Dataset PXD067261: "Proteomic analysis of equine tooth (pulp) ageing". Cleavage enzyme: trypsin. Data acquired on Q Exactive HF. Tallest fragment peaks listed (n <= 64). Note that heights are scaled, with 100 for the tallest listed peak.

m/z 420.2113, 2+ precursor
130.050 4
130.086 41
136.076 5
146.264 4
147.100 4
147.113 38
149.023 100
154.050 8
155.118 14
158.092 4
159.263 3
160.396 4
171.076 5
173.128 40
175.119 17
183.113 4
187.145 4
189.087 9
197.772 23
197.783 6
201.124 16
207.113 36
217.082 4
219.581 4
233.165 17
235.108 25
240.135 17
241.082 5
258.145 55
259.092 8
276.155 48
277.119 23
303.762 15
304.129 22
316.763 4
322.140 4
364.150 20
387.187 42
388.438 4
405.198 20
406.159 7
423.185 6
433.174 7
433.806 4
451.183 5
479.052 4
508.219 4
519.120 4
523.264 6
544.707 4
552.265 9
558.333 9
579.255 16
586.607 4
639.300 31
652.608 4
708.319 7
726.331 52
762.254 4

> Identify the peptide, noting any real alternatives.
LSSFEEK
Match confidence: confident, 99%

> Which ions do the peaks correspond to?
  147.113 y1
  276.155 y2
  405.198 y3
  552.265 y4
  639.300 y5
  726.331 y6
  201.124 b2
  130.086 y1-NH3
  258.145 y2-H2O
  387.187 y3-H2O
  708.319 y6-H2O
  183.113 b2-H2O
  173.128 a2
  207.113 SF-CO internal
  235.108 SF internal
  241.082 EE-H2O internal
  259.092 EE internal
  277.119 FE internal
  304.129 SSF-H2O internal
  322.140 SSF internal
  364.150 SFE internal
  406.159 FEE internal
  451.183 SSFE internal

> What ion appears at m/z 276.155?
Assignment for m/z 276.155: y2, i.e. the last 2 residues (EK), charge 1+.

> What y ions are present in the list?
y1, y2, y3, y4, y5 and y6.

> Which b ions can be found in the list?
b2.